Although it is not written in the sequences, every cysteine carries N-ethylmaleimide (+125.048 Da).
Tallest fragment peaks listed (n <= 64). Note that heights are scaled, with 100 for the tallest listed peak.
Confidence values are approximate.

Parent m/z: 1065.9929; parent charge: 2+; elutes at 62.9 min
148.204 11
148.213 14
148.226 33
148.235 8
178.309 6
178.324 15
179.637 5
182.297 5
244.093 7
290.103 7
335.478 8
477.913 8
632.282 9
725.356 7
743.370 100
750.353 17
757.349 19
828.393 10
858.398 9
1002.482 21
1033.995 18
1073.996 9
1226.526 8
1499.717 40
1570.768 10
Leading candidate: MDQSVAPGQM[Oxidation]LVDPPSWEK
Conf.: toss-up, 60%
Close rivals: none
Labelled peaks: 244.093 (int(DQ)), 632.282 (b_6), 725.356 (y_6-H2O), 743.370 (y_6), 750.353 (y_13++), 858.398 (y_7), 1033.995 (p-CH4SO++), 1499.717 (y_13), 1570.768 (y_14)

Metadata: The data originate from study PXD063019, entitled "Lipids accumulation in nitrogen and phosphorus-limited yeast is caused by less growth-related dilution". Organisms in this study: Yarrowia lipolytica and Rhodotorula toruloides. Conditions of this sample: strain: IFO0880; material: cells; method: label-free data-dependent acquisition, Orbitrap Fusion Lumos. Digestion was done with trypsin. Fragmentation method: HCD.